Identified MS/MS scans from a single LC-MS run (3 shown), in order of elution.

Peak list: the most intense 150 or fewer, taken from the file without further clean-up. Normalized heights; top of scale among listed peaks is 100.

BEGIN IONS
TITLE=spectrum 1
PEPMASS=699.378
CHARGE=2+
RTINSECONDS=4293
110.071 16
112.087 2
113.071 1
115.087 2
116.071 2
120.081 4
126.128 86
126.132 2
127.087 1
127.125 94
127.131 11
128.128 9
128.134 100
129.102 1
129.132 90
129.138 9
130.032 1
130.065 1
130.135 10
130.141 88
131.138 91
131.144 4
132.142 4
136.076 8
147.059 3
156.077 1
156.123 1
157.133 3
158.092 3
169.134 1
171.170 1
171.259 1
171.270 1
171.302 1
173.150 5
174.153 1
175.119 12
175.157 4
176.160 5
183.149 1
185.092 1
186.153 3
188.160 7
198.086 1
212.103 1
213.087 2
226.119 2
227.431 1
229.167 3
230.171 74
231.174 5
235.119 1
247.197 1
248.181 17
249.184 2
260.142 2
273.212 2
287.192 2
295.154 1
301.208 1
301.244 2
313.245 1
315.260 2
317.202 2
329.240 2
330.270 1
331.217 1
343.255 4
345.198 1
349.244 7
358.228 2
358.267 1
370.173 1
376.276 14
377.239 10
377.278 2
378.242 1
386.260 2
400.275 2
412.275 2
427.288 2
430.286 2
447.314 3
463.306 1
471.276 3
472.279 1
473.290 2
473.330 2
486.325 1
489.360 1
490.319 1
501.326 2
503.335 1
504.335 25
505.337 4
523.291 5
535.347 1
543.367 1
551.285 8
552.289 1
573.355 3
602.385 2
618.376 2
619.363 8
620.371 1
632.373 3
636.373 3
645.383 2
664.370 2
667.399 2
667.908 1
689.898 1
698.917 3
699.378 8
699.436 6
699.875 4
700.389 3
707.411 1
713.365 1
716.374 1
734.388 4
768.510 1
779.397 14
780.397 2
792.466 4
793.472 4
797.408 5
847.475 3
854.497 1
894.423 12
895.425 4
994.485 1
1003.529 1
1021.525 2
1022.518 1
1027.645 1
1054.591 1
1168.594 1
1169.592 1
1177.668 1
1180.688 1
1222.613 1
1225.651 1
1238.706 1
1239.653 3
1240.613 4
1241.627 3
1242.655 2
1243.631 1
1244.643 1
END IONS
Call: [+229.1629]-FC[+71.0371]LDN[+0.9840]GAK[+229.1629]
Confidence: very likely
From protein: Phosphoglycerate kinase 1 (PGK1, P00558)
Location: 49-56
Matched peaks: [(120.081, "imm(F)"), (126.128, "reporter ion"), (126.132, "reporter ion"), (127.125, "reporter ion"), (127.131, "reporter ion"), (128.128, "reporter ion"), (128.134, "reporter ion"), (129.132, "reporter ion"), (129.138, "reporter ion"), (130.135, "reporter ion"), (130.141, "reporter ion"), (131.138, "reporter ion"), (131.144, "reporter ion"), (132.142, "reporter ion M+1"), (230.171, "tag ion"), (231.174, "tag ion M+1"), (349.244, "a1"), (358.267, "y1-18"), (376.276, "y1"), (377.239, "b1"), (377.278, "y1 M+1"), (378.242, "b1 M+1"), (430.286, "y2-17"), (447.314, "y2"), (486.325, "y3-18"), (504.335, "y3"), (505.337, "y3 M+1"), (523.291, "a2"), (551.285, "b2"), (552.289, "b2 M+1"), (619.363, "y4"), (620.371, "y4 M+1"), (636.373, "a3"), (664.370, "b3"), (699.378, "precursor^2"), (699.875, "precursor^2 M+1"), (716.374, "y5-18"), (734.388, "y5"), (779.397, "b4"), (780.397, "b4 M+1"), (847.475, "y6"), (894.423, "b5"), (895.425, "b5 M+1"), (1021.525, "y7")]

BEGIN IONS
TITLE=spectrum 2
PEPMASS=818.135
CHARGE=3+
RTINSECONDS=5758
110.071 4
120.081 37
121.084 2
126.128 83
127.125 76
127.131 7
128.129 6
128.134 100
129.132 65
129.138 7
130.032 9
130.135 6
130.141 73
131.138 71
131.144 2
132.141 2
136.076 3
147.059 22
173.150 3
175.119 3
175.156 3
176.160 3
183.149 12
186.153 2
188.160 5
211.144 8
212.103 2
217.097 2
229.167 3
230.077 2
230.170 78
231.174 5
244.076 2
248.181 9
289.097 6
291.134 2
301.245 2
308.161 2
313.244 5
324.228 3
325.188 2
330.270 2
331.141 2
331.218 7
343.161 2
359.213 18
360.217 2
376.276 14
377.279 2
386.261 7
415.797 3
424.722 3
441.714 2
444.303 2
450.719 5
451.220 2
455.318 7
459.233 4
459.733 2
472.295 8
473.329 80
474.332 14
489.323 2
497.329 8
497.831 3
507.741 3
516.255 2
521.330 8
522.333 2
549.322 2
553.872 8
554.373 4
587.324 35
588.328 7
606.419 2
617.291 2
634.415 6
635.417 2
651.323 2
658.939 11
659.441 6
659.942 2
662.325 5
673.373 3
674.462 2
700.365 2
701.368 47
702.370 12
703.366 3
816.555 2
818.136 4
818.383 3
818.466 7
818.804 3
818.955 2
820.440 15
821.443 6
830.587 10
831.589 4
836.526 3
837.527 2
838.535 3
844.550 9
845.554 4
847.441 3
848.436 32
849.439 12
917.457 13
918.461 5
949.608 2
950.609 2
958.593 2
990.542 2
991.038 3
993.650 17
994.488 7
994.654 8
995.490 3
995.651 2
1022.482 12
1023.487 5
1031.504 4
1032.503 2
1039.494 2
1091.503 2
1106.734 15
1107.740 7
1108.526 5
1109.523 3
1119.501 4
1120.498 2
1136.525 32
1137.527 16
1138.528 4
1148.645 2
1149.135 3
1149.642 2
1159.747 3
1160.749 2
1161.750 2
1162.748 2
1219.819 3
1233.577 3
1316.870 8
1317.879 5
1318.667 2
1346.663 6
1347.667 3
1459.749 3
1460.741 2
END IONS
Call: [+229.1629]-ELDNFC[+71.0371]NPIIYK[+229.1629]PK[+229.1629]
Confidence: very likely
From protein: Heat shock 70 kDa protein 4L (HSPA4L, O95757)
Location: 777-790
Matched peaks: [(120.081, "imm(F)"), (121.084, "imm(F) M+1"), (126.128, "reporter ion"), (127.125, "reporter ion"), (127.131, "reporter ion"), (128.129, "reporter ion"), (128.134, "reporter ion"), (129.132, "reporter ion"), (129.138, "reporter ion"), (130.135, "reporter ion"), (130.141, "reporter ion"), (131.138, "reporter ion"), (131.144, "reporter ion"), (132.141, "reporter ion M+1"), (136.076, "imm(Y)"), (183.149, "internal PI-28"), (211.144, "internal PI"), (212.103, "internal NP"), (230.077, "internal DN"), (230.170, "tag ion"), (231.174, "tag ion M+1"), (289.097, "internal C[+71.0371]N"), (324.228, "internal PII"), (325.188, "internal NPI"), (331.218, "a1"), (343.161, "internal LDN"), (359.213, "b1"), (360.217, "b1 M+1"), (376.276, "y1"), (377.279, "y1 M+1"), (415.797, "y3^2"), (444.303, "a2"), (455.318, "y2-18"), (472.295, "b2"), (473.329, "y2"), (474.332, "y2 M+1"), (497.329, "y4^2"), (497.831, "y4^2 M+1"), (521.330, "internal YK[+229.1629]"), (522.333, "internal YK[+229.1629] M+1"), (553.872, "y5^2"), (554.373, "y5^2 M+1"), (587.324, "b3"), (588.328, "b3 M+1"), (634.415, "internal IYK[+229.1629]"), (635.417, "internal IYK[+229.1629] M+1"), (658.939, "y7^2"), (659.441, "y7^2 M+1"), (659.942, "y7^2 M+2"), (673.373, "a4"), (701.368, "b4"), (702.370, "b4 M+1"), (818.136, "precursor^3"), (818.466, "precursor^3 M+1"), (818.804, "precursor^3 M+2"), (820.440, "a5"), (821.443, "a5 M+1"), (830.587, "y3"), (831.589, "y3 M+1"), (844.550, "internal PIIYK[+229.1629]"), (845.554, "internal PIIYK[+229.1629] M+1"), (848.436, "b5"), (849.439, "b5 M+1"), (990.542, "b12^2"), (991.038, "b12^2 M+1"), (993.650, "y4"), (994.488, "a6"), (994.654, "y4 M+1"), (995.490, "a6 M+1"), (995.651, "y4 M+2"), (1022.482, "b6"), (1023.487, "b6 M+1"), (1106.734, "y5"), (1107.740, "y5 M+1"), (1108.526, "a7"), (1109.523, "a7 M+1"), (1119.501, "b7-17"), (1120.498, "b7-17 M+1"), (1136.525, "b7"), (1137.527, "b7 M+1"), (1138.528, "b7 M+2"), (1219.819, "y6"), (1233.577, "b8"), (1316.870, "y7"), (1317.879, "y7 M+1"), (1318.667, "a9"), (1346.663, "b9"), (1347.667, "b9 M+1"), (1459.749, "b10"), (1460.741, "b10 M+1")]

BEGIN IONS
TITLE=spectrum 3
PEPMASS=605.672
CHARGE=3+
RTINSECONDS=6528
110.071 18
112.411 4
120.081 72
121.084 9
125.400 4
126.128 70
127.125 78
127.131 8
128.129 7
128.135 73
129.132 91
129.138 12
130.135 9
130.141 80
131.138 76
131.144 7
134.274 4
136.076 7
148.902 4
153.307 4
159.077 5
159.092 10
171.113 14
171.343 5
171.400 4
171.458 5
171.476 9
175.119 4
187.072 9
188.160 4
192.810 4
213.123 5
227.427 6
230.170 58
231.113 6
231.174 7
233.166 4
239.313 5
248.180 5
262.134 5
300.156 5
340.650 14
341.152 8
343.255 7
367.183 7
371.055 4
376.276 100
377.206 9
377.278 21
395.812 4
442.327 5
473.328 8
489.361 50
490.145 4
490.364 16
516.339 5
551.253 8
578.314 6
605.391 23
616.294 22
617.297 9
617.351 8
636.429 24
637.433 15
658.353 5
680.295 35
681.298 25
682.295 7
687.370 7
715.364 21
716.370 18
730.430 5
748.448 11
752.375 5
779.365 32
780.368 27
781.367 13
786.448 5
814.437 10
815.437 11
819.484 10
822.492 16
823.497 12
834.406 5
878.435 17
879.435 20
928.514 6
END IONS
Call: [+229.1629]-M[+15.9949]C[+71.0371]EVVLGEFLK[+229.1629] at M+2
Confidence: very likely
From protein: Protein VAC14 homolog (VAC14, Q08AM6)
Location: 235-245
Matched peaks: [(120.081, "imm(F)"), (121.084, "imm(F) M+1"), (126.128, "reporter ion"), (127.125, "reporter ion"), (127.131, "reporter ion"), (128.129, "reporter ion"), (128.135, "reporter ion"), (129.132, "reporter ion"), (129.138, "reporter ion"), (130.135, "reporter ion"), (130.141, "reporter ion"), (131.138, "reporter ion"), (131.144, "reporter ion"), (159.077, "internal GE-28"), (171.113, "internal LG"), (187.072, "internal GE"), (230.170, "tag ion"), (231.174, "tag ion M+1"), (300.156, "internal LGE"), (376.276, "y1"), (377.206, "b1"), (377.278, "y1 M+1"), (489.361, "y2"), (490.364, "y2 M+1"), (551.253, "b2"), (616.294, "b3-64"), (617.297, "b3-64 M+1"), (636.429, "y3"), (637.433, "y3 M+1"), (680.295, "b3"), (681.298, "b3 M+1"), (682.295, "b3 M+2"), (715.364, "b4-64"), (716.370, "b4-64 M+1"), (748.448, "y4-17"), (779.365, "b4"), (780.368, "b4 M+1"), (781.367, "b4 M+2"), (814.437, "b5-64"), (815.437, "b5-64 M+1"), (822.492, "y5"), (823.497, "y5 M+1"), (878.435, "b5"), (879.435, "b5 M+1")]

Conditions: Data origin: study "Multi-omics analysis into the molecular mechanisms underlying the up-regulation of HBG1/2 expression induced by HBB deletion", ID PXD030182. The sample was prepared from Homo sapiens. The sample: strain: HUDEP2; material: cells; mixed conditions: wild type and HBB knockout. Protease for the digest: trypsin. The instrument in this experiment was LTQ Orbitrap; ions were fragmented by HCD.